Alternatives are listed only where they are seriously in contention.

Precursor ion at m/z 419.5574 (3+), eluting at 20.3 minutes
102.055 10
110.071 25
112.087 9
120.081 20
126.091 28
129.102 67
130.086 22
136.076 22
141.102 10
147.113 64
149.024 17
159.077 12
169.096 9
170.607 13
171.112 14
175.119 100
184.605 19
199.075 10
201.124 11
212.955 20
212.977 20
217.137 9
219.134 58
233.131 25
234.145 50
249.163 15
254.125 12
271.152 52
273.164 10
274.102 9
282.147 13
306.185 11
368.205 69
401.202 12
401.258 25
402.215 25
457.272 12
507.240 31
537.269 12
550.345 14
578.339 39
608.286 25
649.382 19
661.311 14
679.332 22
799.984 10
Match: NRPPLATSAN[Deamidated]SK
Confidence in the match: confident, 98%
PTMs: deamidation on N10
Theoretical neutral mass: 1255.6521 Da
Intensity explained: 52%
Bonds covered: 8 of 11
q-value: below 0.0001
Protein match: Thymopoietin (TMPO, F1MCA8)
Position in protein: 49-60
Observed mass: 1255.650 Da
Residues the ladder does not order: N1-R2, S8-N10
Marked peaks:
- imm R-NH3, 112.087
- y1-H2O, 129.102
- y1-NH3, 130.086
- y1, 147.113
- int SA, 159.077
- b3^2, 184.605
- b4^2, 233.131
- y2, 234.145
- y5^2, 254.125
- b2, 271.152
- int SAN[Deamidated], 274.102
- b3, 368.205
- y5, 507.240
- a5, 550.345
- b5, 578.339
- y6, 608.286
- b6, 649.382
- y7-H2O, 661.311
- y7, 679.332

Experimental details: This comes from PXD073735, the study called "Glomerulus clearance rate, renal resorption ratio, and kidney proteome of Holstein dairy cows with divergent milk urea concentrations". In terms of species, the sample is from Bos taurus. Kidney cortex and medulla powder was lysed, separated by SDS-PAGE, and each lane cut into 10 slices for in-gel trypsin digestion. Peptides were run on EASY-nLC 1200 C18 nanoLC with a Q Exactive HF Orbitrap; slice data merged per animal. Recorded for this sample: strain: German Holstein; material: kidney cortex and medulla; medium: total mixed ration, 15% crude protein. Enzyme used for proteolysis: trypsin. Instrument of acquisition: Q Exactive HF.